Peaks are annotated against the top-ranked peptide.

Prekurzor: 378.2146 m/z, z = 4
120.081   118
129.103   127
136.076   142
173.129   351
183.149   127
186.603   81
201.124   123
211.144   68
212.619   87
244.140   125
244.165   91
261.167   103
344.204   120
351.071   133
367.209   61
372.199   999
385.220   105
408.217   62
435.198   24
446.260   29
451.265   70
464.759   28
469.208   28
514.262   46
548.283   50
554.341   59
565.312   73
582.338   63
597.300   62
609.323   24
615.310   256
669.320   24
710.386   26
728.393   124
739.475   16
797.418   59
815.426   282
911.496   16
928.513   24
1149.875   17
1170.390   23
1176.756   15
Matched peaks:
385.220	y3 +HTK
514.262	y4 +E
615.310	y5 +T
728.393	y6 +L
815.426	y7 +S
408.217	y7^2+
928.513	y8 +I
464.759	y8^2+
244.140	b2 +RS
372.199	b3 +Q
186.603	b3^2+
582.338	b5 +PL
129.103	y1-H2O
367.209	y3-H2O
597.300	y5-H2O
710.386	y6-H2O
797.418	y7-H2O
565.312	b5-NH3
344.204	a3
554.341	a5
173.129	int IS-CO
183.149	int PL-CO
201.124	int IS
211.144	int PL
469.208	int TEHT
Top hit: RSQPLISLTEHTK
Confidence in the match: 99%
Chemical formula: C65H112N20O21
Theoretical neutral mass: 1508.8311 Da
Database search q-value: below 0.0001
Protein match: WD repeat-containing protein 76 (WDR76, Q9H967)
Position in protein: 484-496
Species: Homo sapiens
Neutral mass: 1508.829 Da
Residues whose order the peaks leave open: R1-S2, P4-L5, H11-K13

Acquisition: Taxon: Homo sapiens. Digest: trypsin. Fragmentation: HCD; instrument: Orbitrap Exploris 480.